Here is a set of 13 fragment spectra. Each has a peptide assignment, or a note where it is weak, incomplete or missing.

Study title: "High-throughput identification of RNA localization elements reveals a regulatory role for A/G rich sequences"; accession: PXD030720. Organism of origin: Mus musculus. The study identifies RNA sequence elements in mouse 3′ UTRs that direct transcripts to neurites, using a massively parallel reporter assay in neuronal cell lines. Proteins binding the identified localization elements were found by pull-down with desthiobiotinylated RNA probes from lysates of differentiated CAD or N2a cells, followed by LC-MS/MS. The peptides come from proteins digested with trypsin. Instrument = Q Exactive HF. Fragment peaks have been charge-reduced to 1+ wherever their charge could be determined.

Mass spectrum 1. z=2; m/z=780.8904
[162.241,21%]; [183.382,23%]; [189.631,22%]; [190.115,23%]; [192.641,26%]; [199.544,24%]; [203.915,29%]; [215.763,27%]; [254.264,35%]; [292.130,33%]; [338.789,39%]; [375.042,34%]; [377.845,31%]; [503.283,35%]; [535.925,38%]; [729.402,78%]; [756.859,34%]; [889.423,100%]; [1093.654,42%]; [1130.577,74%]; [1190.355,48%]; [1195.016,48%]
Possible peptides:
* LSTELQEEQELNK, probable, 90%
Monoisotopic mass: 1559.7679 Da; Bonds covered: 3 of 12; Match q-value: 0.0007; Protein: BRCA1-associated protein (Brap, Q99MP8); Protein positions: 482-494; Organism: Mus musculus
Assignments:
[162.241,21%] none; [183.382,23%] none; [189.631,22%] none; [190.115,23%] none; [192.641,26%] none; [199.544,24%] none; [203.915,29%] none; [215.763,27%] none; [254.264,35%] none; [292.130,33%] none; [338.789,39%] none; [375.042,34%] none; [377.845,31%] none; [503.283,35%] y4; [535.925,38%] none; [729.402,78%] none; [756.859,34%] none; [889.423,100%] y7; [1093.654,42%] none; [1130.577,74%] y9; [1190.355,48%] none; [1195.016,48%] none

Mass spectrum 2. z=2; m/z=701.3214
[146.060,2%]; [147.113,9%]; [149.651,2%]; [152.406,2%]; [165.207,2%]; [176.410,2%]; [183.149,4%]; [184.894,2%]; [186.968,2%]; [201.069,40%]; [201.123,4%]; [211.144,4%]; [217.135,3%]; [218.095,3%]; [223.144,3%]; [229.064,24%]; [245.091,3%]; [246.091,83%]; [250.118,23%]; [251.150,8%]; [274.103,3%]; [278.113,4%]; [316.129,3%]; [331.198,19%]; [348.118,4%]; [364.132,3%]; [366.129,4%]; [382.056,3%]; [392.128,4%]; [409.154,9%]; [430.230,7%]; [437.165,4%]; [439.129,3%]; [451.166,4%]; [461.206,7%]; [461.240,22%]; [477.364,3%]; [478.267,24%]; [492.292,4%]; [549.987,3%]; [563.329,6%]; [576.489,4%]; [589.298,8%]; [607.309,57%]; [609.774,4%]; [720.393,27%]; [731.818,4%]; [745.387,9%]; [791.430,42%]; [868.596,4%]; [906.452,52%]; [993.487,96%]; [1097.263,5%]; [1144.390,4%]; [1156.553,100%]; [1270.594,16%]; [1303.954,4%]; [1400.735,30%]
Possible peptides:
* SISPSIFGGM(+15.99)DM(+15.99)K, favoured, 75%
* anything else, outside chance, 25%
Assignments:
[146.060,2%] none; [147.113,9%] y1; [149.651,2%] none; [152.406,2%] none; [165.207,2%] none; [176.410,2%] none; [183.149,4%] none; [184.894,2%] none; [186.968,2%] none; [201.069,40%] none; [201.123,4%] b2; [211.144,4%] none; [217.135,3%] none; [218.095,3%] none; [223.144,3%] none; [229.064,24%] none; [245.091,3%] none; [246.091,83%] none; [250.118,23%] none; [251.150,8%] none; [274.103,3%] none; [278.113,4%] none; [316.129,3%] none; [331.198,19%] none; [348.118,4%] none; [364.132,3%] none; [366.129,4%] none; [382.056,3%] none; [392.128,4%] none; [409.154,9%] none; [430.230,7%] none; [437.165,4%] none; [439.129,3%] none; [451.166,4%] none; [461.206,7%] none; [461.240,22%] none; [477.364,3%] none; [478.267,24%] none; [492.292,4%] none; [549.987,3%] none; [563.329,6%] none; [576.489,4%] none; [589.298,8%] none; [607.309,57%] none; [609.774,4%] none; [720.393,27%] none; [731.818,4%] none; [745.387,9%] none; [791.430,42%] none; [868.596,4%] none; [906.452,52%] none; [993.487,96%] b10; [1097.263,5%] none; [1144.390,4%] none; [1156.553,100%] none; [1270.594,16%] none; [1303.954,4%] none; [1400.735,30%] none

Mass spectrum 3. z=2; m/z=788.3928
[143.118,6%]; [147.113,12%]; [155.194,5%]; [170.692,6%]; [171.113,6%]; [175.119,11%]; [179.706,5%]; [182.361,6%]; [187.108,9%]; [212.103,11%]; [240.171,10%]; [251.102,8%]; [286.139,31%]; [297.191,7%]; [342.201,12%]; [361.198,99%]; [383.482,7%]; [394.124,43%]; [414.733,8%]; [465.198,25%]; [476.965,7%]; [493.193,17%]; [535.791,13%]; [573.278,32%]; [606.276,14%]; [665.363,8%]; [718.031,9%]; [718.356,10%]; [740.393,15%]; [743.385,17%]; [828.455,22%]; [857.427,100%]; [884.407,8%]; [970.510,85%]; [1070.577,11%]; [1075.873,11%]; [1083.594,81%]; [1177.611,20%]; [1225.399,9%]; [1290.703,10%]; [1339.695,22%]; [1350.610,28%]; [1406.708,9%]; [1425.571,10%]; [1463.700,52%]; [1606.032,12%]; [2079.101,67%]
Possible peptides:
* YDDVLINGLPDWR, secure, 99%
Monoisotopic mass: 1574.7729 Da; Bonds covered: 8 of 12; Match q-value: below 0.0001; Protein: DnaJ homolog subfamily C member 1 (Dnajc1, Q61712); Protein positions: 121-133; Organism: Mus musculus
Assignments:
[143.118,6%] internal GL-CO; [147.113,12%] none; [155.194,5%] none; [170.692,6%] none; [171.113,6%] internal GL; [175.119,11%] y1; [179.706,5%] none; [182.361,6%] none; [187.108,9%] none; [212.103,11%] none; [240.171,10%] none; [251.102,8%] a2; [286.139,31%] none; [297.191,7%] none; [342.201,12%] none; [361.198,99%] y2; [383.482,7%] none; [394.124,43%] b3; [414.733,8%] none; [465.198,25%] a4; [476.965,7%] none; [493.193,17%] b4; [535.791,13%] none; [573.278,32%] y4; [606.276,14%] b5; [665.363,8%] none; [718.031,9%] none; [718.356,10%] none; [740.393,15%] none; [743.385,17%] y6; [828.455,22%] none; [857.427,100%] y7; [884.407,8%] none; [970.510,85%] y8; [1070.577,11%] none; [1075.873,11%] none; [1083.594,81%] y9; [1177.611,20%] none; [1225.399,9%] none; [1290.703,10%] none; [1339.695,22%] none; [1350.610,28%] none; [1406.708,9%] none; [1425.571,10%] none; [1463.700,52%] none; [1606.032,12%] none; [2079.101,67%] none

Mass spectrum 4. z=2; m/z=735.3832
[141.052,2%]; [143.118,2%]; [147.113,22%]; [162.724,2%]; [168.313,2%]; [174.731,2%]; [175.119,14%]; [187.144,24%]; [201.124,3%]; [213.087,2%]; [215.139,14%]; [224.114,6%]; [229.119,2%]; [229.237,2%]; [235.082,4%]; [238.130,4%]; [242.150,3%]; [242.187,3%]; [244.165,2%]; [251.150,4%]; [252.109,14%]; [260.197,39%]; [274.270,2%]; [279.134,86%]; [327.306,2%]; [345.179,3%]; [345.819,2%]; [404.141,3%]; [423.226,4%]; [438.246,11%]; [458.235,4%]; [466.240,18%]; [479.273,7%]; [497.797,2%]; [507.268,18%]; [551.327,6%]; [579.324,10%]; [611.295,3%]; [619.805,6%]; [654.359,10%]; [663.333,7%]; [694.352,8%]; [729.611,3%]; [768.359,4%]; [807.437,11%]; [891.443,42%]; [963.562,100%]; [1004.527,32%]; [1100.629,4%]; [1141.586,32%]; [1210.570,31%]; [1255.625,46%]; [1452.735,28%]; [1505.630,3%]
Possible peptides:
* TLNHLDISSNDLK, secure, 99%
Monoisotopic mass: 1468.7522 Da; Bonds covered: 8 of 12; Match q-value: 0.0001; Protein: NACHT, LRR and PYD domains-containing protein 4C (Nlrp4c, Q3TKR3); Protein positions: 804-816; Organism: Mus musculus
Assignments:
[141.052,2%] none; [143.118,2%] none; [147.113,22%] y1; [162.724,2%] none; [168.313,2%] none; [174.731,2%] none; [175.119,14%] none; [187.144,24%] a2; [201.124,3%] internal IS; [213.087,2%] none; [215.139,14%] b2; [224.114,6%] internal NH-CO; [229.119,2%] internal LD; [229.237,2%] none; [235.082,4%] none; [238.130,4%] none; [242.150,3%] none; [242.187,3%] y2-H2O; [244.165,2%] none; [251.150,4%] internal HL; [252.109,14%] internal NH; [260.197,39%] y2; [274.270,2%] none; [279.134,86%] none; [327.306,2%] none; [345.179,3%] none; [345.819,2%] none; [404.141,3%] internal SSND; [423.226,4%] none; [438.246,11%] a4; [458.235,4%] none; [466.240,18%] b4; [479.273,7%] none; [497.797,2%] none; [507.268,18%] none; [551.327,6%] a5; [579.324,10%] b5; [611.295,3%] none; [619.805,6%] y11-NH3++; [654.359,10%] none; [663.333,7%] y6; [694.352,8%] b6; [729.611,3%] none; [768.359,4%] none; [807.437,11%] b7; [891.443,42%] y8; [963.562,100%] none; [1004.527,32%] y9; [1100.629,4%] none; [1141.586,32%] y10; [1210.570,31%] b11; [1255.625,46%] y11; [1452.735,28%] none; [1505.630,3%] none

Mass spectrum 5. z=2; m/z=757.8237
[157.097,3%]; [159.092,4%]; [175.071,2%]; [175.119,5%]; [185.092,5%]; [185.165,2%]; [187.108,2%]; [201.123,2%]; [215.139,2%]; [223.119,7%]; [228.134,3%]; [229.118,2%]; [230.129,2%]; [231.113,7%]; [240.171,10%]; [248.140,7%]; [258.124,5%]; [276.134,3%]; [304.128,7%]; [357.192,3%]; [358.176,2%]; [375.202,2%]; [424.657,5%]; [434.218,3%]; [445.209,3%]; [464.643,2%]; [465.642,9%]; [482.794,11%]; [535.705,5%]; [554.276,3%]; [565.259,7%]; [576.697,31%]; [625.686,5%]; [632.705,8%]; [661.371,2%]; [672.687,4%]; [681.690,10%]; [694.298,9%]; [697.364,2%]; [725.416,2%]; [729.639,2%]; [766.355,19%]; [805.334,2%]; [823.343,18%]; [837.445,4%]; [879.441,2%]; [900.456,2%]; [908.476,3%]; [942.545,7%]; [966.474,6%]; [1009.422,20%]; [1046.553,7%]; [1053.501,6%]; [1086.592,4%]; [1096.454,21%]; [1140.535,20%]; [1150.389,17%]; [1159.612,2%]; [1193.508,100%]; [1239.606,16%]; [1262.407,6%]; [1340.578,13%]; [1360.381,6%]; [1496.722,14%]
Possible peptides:
* SSFPSWEEMGMAR, secure, 99%
Monoisotopic mass: 1513.6330 Da; Bonds covered: 9 of 12; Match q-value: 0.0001; Protein: CST complex subunit CTC1 (Ctc1, Q5SUQ9); Protein positions: 665-677; Organism: Mus musculus
Assignments:
[157.097,3%] internal PS-CO; [159.092,4%] imm. W; [175.071,2%] b2; [175.119,5%] y1; [185.092,5%] internal PS; [185.165,2%] none; [187.108,2%] none; [201.123,2%] none; [215.139,2%] none; [223.119,7%] none; [228.134,3%] none; [229.118,2%] none; [230.129,2%] none; [231.113,7%] none; [240.171,10%] none; [248.140,7%] none; [258.124,5%] none; [276.134,3%] none; [304.128,7%] b3-H2O; [357.192,3%] none; [358.176,2%] none; [375.202,2%] none; [424.657,5%] none; [434.218,3%] y4; [445.209,3%] none; [464.643,2%] none; [465.642,9%] none; [482.794,11%] none; [535.705,5%] none; [554.276,3%] none; [565.259,7%] y5; [576.697,31%] none; [625.686,5%] none; [632.705,8%] none; [661.371,2%] none; [672.687,4%] none; [681.690,10%] none; [694.298,9%] y6; [697.364,2%] none; [725.416,2%] none; [729.639,2%] none; [766.355,19%] none; [805.334,2%] y7-H2O; [823.343,18%] y7; [837.445,4%] none; [879.441,2%] none; [900.456,2%] none; [908.476,3%] none; [942.545,7%] none; [966.474,6%] none; [1009.422,20%] y8; [1046.553,7%] none; [1053.501,6%] none; [1086.592,4%] none; [1096.454,21%] y9; [1140.535,20%] none; [1150.389,17%] none; [1159.612,2%] none; [1193.508,100%] y10; [1239.606,16%] none; [1262.407,6%] none; [1340.578,13%] y11; [1360.381,6%] none; [1496.722,14%] none

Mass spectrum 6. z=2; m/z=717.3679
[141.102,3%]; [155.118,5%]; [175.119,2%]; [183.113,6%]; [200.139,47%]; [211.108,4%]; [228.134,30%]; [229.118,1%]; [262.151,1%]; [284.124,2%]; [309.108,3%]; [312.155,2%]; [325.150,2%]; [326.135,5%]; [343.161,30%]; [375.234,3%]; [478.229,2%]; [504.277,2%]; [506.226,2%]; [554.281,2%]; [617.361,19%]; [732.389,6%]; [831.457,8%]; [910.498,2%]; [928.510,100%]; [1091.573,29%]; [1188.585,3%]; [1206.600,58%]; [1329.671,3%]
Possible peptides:
* NIDYPVDLEISR, secure, 99%
Monoisotopic mass: 1432.7198 Da; Bonds covered: 10 of 11; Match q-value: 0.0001; Protein: Ubiquitin carboxyl-terminal hydrolase 10 (Usp10, P52479); Protein positions: 697-708; Organism: Mus musculus
Assignments:
[141.102,3%] none; [155.118,5%] none; [175.119,2%] y1; [183.113,6%] none; [200.139,47%] a2; [211.108,4%] b2-NH3; [228.134,30%] b2; [229.118,1%] internal ID; [262.151,1%] y2; [284.124,2%] none; [309.108,3%] none; [312.155,2%] internal PVD; [325.150,2%] b3-H2O; [326.135,5%] b3-NH3; [343.161,30%] b3; [375.234,3%] y3; [478.229,2%] a4; [504.277,2%] y4; [506.226,2%] b4; [554.281,2%] internal PVDLE; [617.361,19%] y5; [732.389,6%] y6; [831.457,8%] y7; [910.498,2%] y8-H2O; [928.510,100%] y8; [1091.573,29%] y9; [1188.585,3%] y10-H2O; [1206.600,58%] y10; [1329.671,3%] none

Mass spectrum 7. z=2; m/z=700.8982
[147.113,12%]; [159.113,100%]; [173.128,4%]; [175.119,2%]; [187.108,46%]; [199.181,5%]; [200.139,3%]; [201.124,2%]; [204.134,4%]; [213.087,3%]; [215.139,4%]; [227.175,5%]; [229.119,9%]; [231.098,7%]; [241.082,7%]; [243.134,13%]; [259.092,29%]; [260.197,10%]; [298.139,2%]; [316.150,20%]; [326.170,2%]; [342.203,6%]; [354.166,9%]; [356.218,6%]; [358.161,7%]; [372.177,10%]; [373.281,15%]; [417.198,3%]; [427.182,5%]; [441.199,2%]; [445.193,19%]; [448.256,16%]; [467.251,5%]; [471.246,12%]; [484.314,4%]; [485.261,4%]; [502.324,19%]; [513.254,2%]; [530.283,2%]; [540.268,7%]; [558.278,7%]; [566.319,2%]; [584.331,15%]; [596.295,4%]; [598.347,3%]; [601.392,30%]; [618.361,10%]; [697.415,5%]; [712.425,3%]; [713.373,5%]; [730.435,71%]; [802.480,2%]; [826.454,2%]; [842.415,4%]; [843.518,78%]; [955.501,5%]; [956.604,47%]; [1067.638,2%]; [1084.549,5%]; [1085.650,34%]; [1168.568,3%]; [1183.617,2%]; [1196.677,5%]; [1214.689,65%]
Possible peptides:
* SVEELLEVELLK, secure, 99%
Monoisotopic mass: 1399.7810 Da; Bonds covered: 10 of 11; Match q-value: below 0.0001; Protein: Kinectin (Ktn1, Q61595); Protein positions: 815-826; Organism: Mus musculus
Assignments:
[147.113,12%] y1; [159.113,100%] a2; [173.128,4%] none; [175.119,2%] none; [187.108,46%] b2; [199.181,5%] internal LL-CO; [200.139,3%] none; [201.124,2%] internal VE-CO; [204.134,4%] none; [213.087,3%] none; [215.139,4%] internal EL-CO; [227.175,5%] internal LL; [229.119,9%] internal VE; [231.098,7%] internal EE-CO; [241.082,7%] internal EE-H2O; [243.134,13%] internal EL; [259.092,29%] internal EE; [260.197,10%] y2; [298.139,2%] b3-H2O; [316.150,20%] b3; [326.170,2%] none; [342.203,6%] internal LEV; [354.166,9%] internal EEL-H2O; [356.218,6%] internal ELL; [358.161,7%] internal VEE; [372.177,10%] internal EEL; [373.281,15%] y3; [417.198,3%] a4; [427.182,5%] b4-H2O; [441.199,2%] none; [445.193,19%] b4; [448.256,16%] none; [467.251,5%] none; [471.246,12%] internal VEEL; [484.314,4%] y4-H2O; [485.261,4%] internal EELL; [502.324,19%] y4; [513.254,2%] none; [530.283,2%] a5; [540.268,7%] b5-H2O; [558.278,7%] b5; [566.319,2%] none; [584.331,15%] none; [596.295,4%] none; [598.347,3%] none; [601.392,30%] y5; [618.361,10%] none; [697.415,5%] none; [712.425,3%] y6-H2O; [713.373,5%] none; [730.435,71%] y6; [802.480,2%] none; [826.454,2%] none; [842.415,4%] none; [843.518,78%] y7; [955.501,5%] none; [956.604,47%] y8; [1067.638,2%] y9-H2O; [1084.549,5%] none; [1085.650,34%] y9; [1168.568,3%] none; [1183.617,2%] none; [1196.677,5%] y10-H2O; [1214.689,65%] y10

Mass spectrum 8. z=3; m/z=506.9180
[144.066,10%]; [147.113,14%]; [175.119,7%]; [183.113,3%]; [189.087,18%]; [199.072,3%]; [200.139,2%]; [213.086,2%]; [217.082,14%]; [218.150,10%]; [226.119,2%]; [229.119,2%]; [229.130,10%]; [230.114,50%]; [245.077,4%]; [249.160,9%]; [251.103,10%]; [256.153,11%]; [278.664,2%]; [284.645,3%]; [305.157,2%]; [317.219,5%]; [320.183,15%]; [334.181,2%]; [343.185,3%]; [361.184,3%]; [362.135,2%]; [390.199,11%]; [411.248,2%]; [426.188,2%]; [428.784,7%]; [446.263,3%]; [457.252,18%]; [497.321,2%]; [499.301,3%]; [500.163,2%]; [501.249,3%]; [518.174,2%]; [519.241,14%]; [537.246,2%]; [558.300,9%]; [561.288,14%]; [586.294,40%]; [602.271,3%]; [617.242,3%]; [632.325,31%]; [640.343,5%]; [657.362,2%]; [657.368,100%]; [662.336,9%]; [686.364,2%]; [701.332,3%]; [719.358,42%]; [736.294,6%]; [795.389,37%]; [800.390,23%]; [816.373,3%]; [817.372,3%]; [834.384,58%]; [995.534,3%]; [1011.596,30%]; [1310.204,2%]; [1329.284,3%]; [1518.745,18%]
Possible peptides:
* RKGDEVDGTDEVAK, secure, 99%
Monoisotopic mass: 1517.7322 Da; Bonds covered: 10 of 13; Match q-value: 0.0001; Protein: Poly [ADP-ribose] polymerase 1 (Parp1, P11103); Protein positions: 208-221; Organism: Mus musculus
Assignments:
[144.066,10%] none; [147.113,14%] y1; [175.119,7%] none; [183.113,3%] none; [189.087,18%] none; [199.072,3%] none; [200.139,2%] y2-H2O; [213.086,2%] none; [217.082,14%] none; [218.150,10%] y2; [226.119,2%] none; [229.119,2%] none; [229.130,10%] b4++; [230.114,50%] none; [245.077,4%] none; [249.160,9%] none; [251.103,10%] none; [256.153,11%] none; [278.664,2%] none; [284.645,3%] b5-H2O++; [305.157,2%] none; [317.219,5%] y3; [320.183,15%] none; [334.181,2%] b6-H2O++; [343.185,3%] b6++; [361.184,3%] none; [362.135,2%] none; [390.199,11%] none; [411.248,2%] none; [426.188,2%] none; [428.784,7%] none; [446.263,3%] y4; [457.252,18%] b4; [497.321,2%] none; [499.301,3%] none; [500.163,2%] none; [501.249,3%] none; [518.174,2%] none; [519.241,14%] none; [537.246,2%] b10++; [558.300,9%] a5; [561.288,14%] y5; [586.294,40%] b5; [602.271,3%] none; [617.242,3%] none; [632.325,31%] none; [640.343,5%] none; [657.362,2%] none; [657.368,100%] none; [662.336,9%] y6; [686.364,2%] none; [701.332,3%] none; [719.358,42%] y7; [736.294,6%] none; [795.389,37%] none; [800.390,23%] b7; [816.373,3%] y8-H2O; [817.372,3%] none; [834.384,58%] y8; [995.534,3%] none; [1011.596,30%] none; [1310.204,2%] none; [1329.284,3%] none; [1518.745,18%] parent

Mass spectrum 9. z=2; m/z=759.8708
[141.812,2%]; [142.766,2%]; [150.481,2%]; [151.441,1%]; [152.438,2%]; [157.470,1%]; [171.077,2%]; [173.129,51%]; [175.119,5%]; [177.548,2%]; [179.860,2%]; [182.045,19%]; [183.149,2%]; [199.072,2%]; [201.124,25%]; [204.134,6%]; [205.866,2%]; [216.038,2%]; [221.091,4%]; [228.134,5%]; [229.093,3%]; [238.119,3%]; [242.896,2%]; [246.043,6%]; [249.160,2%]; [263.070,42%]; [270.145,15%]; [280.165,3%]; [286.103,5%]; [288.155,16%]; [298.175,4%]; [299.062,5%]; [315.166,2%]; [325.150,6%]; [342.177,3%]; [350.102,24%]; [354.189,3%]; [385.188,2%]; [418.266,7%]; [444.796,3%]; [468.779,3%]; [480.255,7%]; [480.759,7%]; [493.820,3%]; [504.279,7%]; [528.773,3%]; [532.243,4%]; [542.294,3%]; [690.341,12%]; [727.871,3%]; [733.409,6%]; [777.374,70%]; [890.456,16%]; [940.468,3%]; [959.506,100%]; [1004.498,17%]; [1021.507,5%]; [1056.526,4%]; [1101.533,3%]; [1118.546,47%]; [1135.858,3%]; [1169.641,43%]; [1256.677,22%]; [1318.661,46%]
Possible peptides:
* DM(+15.99)SPLPESEVTLGK, probable, 90%
Monoisotopic mass: 1517.7283 Da; Bonds covered: 6 of 13; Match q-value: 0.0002; Protein: Microtubule-associated protein 4 (Map4, P27546); Protein positions: 473-486; Organism: Mus musculus
Assignments:
[141.812,2%] none; [142.766,2%] none; [150.481,2%] none; [151.441,1%] none; [152.438,2%] none; [157.470,1%] none; [171.077,2%] none; [173.129,51%] none; [175.119,5%] none; [177.548,2%] none; [179.860,2%] none; [182.045,19%] none; [183.149,2%] none; [199.072,2%] b2-CH4SO; [201.124,25%] none; [204.134,6%] y2; [205.866,2%] none; [216.038,2%] none; [221.091,4%] none; [228.134,5%] none; [229.093,3%] none; [238.119,3%] none; [242.896,2%] none; [246.043,6%] none; [249.160,2%] none; [263.070,42%] b2; [270.145,15%] none; [280.165,3%] internal SPL-H2O; [286.103,5%] b3-CH4SO; [288.155,16%] none; [298.175,4%] internal SPL; [299.062,5%] none; [315.166,2%] none; [325.150,6%] none; [342.177,3%] none; [350.102,24%] b3; [354.189,3%] none; [385.188,2%] none; [418.266,7%] y4; [444.796,3%] none; [468.779,3%] none; [480.255,7%] y9++; [480.759,7%] y9++ isotope; [493.820,3%] none; [504.279,7%] none; [528.773,3%] none; [532.243,4%] none; [542.294,3%] none; [690.341,12%] none; [727.871,3%] parent-CH4SO++; [733.409,6%] y7; [777.374,70%] none; [890.456,16%] none; [940.468,3%] none; [959.506,100%] y9; [1004.498,17%] none; [1021.507,5%] none; [1056.526,4%] none; [1101.533,3%] none; [1118.546,47%] none; [1135.858,3%] none; [1169.641,43%] y11; [1256.677,22%] y12; [1318.661,46%] none

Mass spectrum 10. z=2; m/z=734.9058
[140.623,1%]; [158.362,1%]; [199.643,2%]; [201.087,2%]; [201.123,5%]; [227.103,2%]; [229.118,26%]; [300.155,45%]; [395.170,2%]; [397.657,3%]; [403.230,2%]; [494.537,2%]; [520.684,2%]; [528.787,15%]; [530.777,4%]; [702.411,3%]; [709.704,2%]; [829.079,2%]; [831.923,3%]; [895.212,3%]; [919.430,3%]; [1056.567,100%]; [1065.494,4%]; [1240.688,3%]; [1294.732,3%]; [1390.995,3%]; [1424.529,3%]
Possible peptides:
* VEALPEQVVLESR, probable, 90%
Monoisotopic mass: 1467.7933 Da; Bonds covered: 4 of 12; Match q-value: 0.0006; Protein: Nucleus accumbens-associated protein 1 (Nacc1, Q7TSZ8); Protein positions: 305-317; Organism: Mus musculus
Assignments:
[140.623,1%] none; [158.362,1%] none; [199.643,2%] none; [201.087,2%] internal EA; [201.123,5%] a2; [227.103,2%] internal PE; [229.118,26%] b2; [300.155,45%] b3; [395.170,2%] none; [397.657,3%] none; [403.230,2%] none; [494.537,2%] none; [520.684,2%] none; [528.787,15%] y9++; [530.777,4%] none; [702.411,3%] y6; [709.704,2%] none; [829.079,2%] none; [831.923,3%] none; [895.212,3%] none; [919.430,3%] none; [1056.567,100%] y9; [1065.494,4%] none; [1240.688,3%] y11; [1294.732,3%] none; [1390.995,3%] none; [1424.529,3%] none

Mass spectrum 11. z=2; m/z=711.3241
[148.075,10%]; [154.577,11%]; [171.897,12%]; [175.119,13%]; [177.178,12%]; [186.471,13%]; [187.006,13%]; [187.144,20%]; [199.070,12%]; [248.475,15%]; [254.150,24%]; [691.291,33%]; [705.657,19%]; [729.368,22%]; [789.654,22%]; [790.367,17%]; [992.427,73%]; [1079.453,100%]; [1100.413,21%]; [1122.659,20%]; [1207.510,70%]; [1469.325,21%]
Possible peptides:
* LTGASSDVEEEER, secure, 99%
Monoisotopic mass: 1420.6318 Da; Bonds covered: 6 of 12; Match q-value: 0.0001; Protein: Retinoblastoma-like protein 2 (Rbl2, Q64700); Protein positions: 984-996; Organism: Mus musculus
Assignments:
[148.075,10%] none; [154.577,11%] none; [171.897,12%] none; [175.119,13%] y1; [177.178,12%] none; [186.471,13%] none; [187.006,13%] none; [187.144,20%] a2; [199.070,12%] none; [248.475,15%] none; [254.150,24%] b3-H2O; [691.291,33%] y5; [705.657,19%] none; [729.368,22%] none; [789.654,22%] none; [790.367,17%] y6; [992.427,73%] y8; [1079.453,100%] y9; [1100.413,21%] none; [1122.659,20%] none; [1207.510,70%] y11; [1469.325,21%] none

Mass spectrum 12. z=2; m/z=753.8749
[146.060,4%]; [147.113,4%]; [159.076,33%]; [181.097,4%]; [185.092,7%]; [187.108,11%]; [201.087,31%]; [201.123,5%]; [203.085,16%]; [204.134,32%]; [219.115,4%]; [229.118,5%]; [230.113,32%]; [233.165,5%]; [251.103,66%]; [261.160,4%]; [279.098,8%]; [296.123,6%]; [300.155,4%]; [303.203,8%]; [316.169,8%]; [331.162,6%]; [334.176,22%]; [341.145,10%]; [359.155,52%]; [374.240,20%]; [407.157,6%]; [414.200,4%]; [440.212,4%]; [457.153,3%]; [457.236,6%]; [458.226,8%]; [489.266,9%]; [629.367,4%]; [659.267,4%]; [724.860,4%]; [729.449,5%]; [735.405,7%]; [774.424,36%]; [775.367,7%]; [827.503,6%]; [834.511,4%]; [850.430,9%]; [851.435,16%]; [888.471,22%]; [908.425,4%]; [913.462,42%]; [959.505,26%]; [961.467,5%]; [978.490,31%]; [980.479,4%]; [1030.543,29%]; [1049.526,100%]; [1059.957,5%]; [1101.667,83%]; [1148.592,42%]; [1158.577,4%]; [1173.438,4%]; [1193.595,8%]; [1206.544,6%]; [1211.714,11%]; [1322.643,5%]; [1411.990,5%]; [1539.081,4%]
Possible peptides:
* SAAEVAQDVFDAVGK, secure, 99%
Monoisotopic mass: 1505.7362 Da; Bonds covered: 12 of 14; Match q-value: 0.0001; Protein: Dehydrogenase/reductase SDR family member 7B (Dhrs7b, Q99J47); Protein positions: 266-280; Organism: Mus musculus
Assignments:
[146.060,4%] none; [147.113,4%] y1; [159.076,33%] b2; [181.097,4%] none; [185.092,7%] none; [187.108,11%] y2-NH3; [201.087,31%] internal AE; [201.123,5%] internal EV-CO; [203.085,16%] none; [204.134,32%] y2; [219.115,4%] none; [229.118,5%] internal EV; [230.113,32%] b3; [233.165,5%] none; [251.103,66%] none; [261.160,4%] none; [279.098,8%] none; [296.123,6%] none; [300.155,4%] internal AEV; [303.203,8%] y3; [316.169,8%] none; [331.162,6%] a4; [334.176,22%] none; [341.145,10%] b4-H2O; [359.155,52%] b4; [374.240,20%] y4; [407.157,6%] none; [414.200,4%] internal VAQD; [440.212,4%] b5-H2O; [457.153,3%] none; [457.236,6%] none; [458.226,8%] b5; [489.266,9%] y5; [629.367,4%] none; [659.267,4%] none; [724.860,4%] none; [729.449,5%] none; [735.405,7%] y7; [774.424,36%] none; [775.367,7%] none; [827.503,6%] none; [834.511,4%] none; [850.430,9%] y8; [851.435,16%] none; [888.471,22%] none; [908.425,4%] none; [913.462,42%] none; [959.505,26%] none; [961.467,5%] y9-NH3; [978.490,31%] y9; [980.479,4%] none; [1030.543,29%] none; [1049.526,100%] y10; [1059.957,5%] none; [1101.667,83%] none; [1148.592,42%] y11; [1158.577,4%] none; [1173.438,4%] none; [1193.595,8%] none; [1206.544,6%] none; [1211.714,11%] none; [1322.643,5%] none; [1411.990,5%] none; [1539.081,4%] none

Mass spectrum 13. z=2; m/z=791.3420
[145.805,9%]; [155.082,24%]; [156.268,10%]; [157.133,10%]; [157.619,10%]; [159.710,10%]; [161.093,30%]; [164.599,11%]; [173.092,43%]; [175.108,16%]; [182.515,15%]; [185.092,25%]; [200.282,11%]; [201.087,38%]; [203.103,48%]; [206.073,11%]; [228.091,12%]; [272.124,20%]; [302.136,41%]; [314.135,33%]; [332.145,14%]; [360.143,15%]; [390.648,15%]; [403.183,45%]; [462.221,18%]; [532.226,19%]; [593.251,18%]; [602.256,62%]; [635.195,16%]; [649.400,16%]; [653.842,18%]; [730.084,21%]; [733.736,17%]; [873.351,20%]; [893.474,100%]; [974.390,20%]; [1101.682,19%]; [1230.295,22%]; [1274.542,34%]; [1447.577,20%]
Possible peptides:
* TTEAETEETQTAEAA, probable, 90%
Monoisotopic mass: 1580.6690 Da; Bonds covered: 6 of 14; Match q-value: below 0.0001; Protein: Large ribosomal subunit protein uL1m (Mrpl1, Q99N96); Protein positions: 322-336; Organism: Mus musculus
Assignments:
[145.805,9%] none; [155.082,24%] none; [156.268,10%] none; [157.133,10%] none; [157.619,10%] none; [159.710,10%] none; [161.093,30%] y2; [164.599,11%] none; [173.092,43%] none; [175.108,16%] a2; [182.515,15%] none; [185.092,25%] b2-H2O; [200.282,11%] none; [201.087,38%] none; [203.103,48%] b2; [206.073,11%] none; [228.091,12%] none; [272.124,20%] y3-H2O; [302.136,41%] internal TEA; [314.135,33%] b3-H2O; [332.145,14%] b3; [360.143,15%] internal ETE; [390.648,15%] none; [403.183,45%] b4; [462.221,18%] y5; [532.226,19%] b5; [593.251,18%] none; [602.256,62%] none; [635.195,16%] none; [649.400,16%] none; [653.842,18%] none; [730.084,21%] none; [733.736,17%] none; [873.351,20%] b8-H2O; [893.474,100%] none; [974.390,20%] b9-H2O; [1101.682,19%] none; [1230.295,22%] none; [1274.542,34%] b12-H2O; [1447.577,20%] none